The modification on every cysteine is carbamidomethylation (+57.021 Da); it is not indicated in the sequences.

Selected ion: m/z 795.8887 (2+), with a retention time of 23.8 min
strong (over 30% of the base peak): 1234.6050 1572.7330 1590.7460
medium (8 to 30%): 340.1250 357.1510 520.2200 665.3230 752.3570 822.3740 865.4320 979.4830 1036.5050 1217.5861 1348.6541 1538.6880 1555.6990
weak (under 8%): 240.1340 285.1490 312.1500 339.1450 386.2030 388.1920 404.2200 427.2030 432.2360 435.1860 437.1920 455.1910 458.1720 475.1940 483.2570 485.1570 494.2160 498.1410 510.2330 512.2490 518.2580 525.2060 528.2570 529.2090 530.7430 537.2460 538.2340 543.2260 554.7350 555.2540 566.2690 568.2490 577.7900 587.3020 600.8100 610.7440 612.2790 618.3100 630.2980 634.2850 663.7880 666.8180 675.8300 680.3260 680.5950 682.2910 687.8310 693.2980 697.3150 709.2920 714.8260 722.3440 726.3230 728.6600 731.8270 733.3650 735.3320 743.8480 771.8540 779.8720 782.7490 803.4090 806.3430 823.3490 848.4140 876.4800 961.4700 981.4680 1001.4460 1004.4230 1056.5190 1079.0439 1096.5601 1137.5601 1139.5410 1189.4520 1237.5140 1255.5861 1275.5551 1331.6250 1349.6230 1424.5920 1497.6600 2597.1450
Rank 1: QNNPTGNLSFNEQK 0.90
Mods: none
Chemical formula: C66H103N21O25
Precursor mass error: +12.2 ppm
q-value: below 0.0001
Precursor neutral mass: 1589.763 Da
Order not fixed by the main ion series: Q1-N2, E12-K14
Assignments:
ion	m/z
y3	404.2200
y4	518.2580
y5	665.3230
y6	752.3570
y7	865.4320
y8	979.4830
y9	1036.5050
y10	1137.5601
y11	1234.6050
y12	1348.6541
b3	357.1510
b5	555.2540
b6	612.2790
b7	726.3230
y3-H2O	386.2030
y6-NH3	735.3320
y7-NH3	848.4140
y8-H2O	961.4700
y11-NH3	1217.5861
y12-NH3	1331.6250
b3-H2O	339.1450
b3-NH3	340.1250
b5-H2O	537.2460
b5-NH3	538.2340
b7-NH3	709.2920
b8-NH3	822.3740
p	1590.7460
PTGNL internal	483.2570

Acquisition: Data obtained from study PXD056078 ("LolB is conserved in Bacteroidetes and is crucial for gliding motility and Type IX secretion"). Sample organism: Flavobacterium johnsoniae. The peptides come from proteins digested with trypsin. The instrument in this experiment was timsTOF Pro.